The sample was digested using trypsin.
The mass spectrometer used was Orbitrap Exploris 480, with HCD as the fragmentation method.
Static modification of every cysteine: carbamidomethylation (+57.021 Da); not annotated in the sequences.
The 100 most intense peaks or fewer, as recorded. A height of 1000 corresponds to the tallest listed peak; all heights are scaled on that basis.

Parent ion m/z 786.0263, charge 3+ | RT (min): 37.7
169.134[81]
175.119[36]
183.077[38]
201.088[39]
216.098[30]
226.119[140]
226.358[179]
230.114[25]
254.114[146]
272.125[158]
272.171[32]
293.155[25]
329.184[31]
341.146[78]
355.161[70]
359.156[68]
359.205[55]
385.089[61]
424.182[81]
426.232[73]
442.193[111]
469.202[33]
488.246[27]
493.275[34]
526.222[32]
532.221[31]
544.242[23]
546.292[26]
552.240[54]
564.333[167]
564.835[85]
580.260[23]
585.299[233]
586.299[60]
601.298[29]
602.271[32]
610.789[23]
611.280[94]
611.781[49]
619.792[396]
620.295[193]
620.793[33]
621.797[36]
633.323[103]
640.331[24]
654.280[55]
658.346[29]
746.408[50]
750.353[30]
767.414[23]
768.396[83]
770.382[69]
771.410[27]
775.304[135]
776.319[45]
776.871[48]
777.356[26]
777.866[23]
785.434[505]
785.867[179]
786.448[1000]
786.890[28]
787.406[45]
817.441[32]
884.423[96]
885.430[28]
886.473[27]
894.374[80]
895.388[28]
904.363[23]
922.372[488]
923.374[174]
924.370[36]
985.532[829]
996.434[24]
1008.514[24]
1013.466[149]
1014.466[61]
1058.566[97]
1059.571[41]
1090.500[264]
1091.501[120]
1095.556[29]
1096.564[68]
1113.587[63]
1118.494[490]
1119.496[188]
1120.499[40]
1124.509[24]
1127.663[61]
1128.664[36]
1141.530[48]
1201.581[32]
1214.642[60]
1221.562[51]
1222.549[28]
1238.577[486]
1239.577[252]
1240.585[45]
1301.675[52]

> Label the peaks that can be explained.
175.119 -> y1; 272.171 -> y2; 359.205 -> y3; 488.246 -> y4; 585.299 -> y5; 293.155 -> y5(2+); 770.382 -> y7; 884.423 -> y8; 1013.466 -> y9; 1141.530 -> y10; 1238.577 -> y11; 619.792 -> y11(2+); 532.221 -> b4; 775.304 -> b7; 922.372 -> b8; 1118.494 -> b10; 996.434 -> y9-17; 1124.509 -> y10-17; 1221.562 -> y11-17; 610.789 -> y11-18(2+); 611.280 -> y11-17(2+); 904.363 -> b8-18; 894.374 -> a8; 1090.500 -> a10; 226.119 -> int. PQ; 355.161 -> int. PQE; 442.193 -> int. QPES; 469.202 -> int. PQEN; 526.222 -> int. PQENG; 654.280 -> int. PQENGQ; 586.299 -> y5 13C; 611.781 -> y11-17(2+) 13C; 620.295 -> y11(2+) 13C; 620.793 -> y11(2+) 13C2; 885.430 -> y8 13C; 923.374 -> b8 13C; 924.370 -> b8 13C2; 1014.466 -> y9 13C; 1091.501 -> a10 13C; 1119.496 -> b10 13C; 1120.499 -> b10 13C2; 1239.577 -> y11 13C; 1240.585 -> y11 13C2

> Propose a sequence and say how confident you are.
RMEDEGGFPVPQENGQPESPR
Match confidence: near certain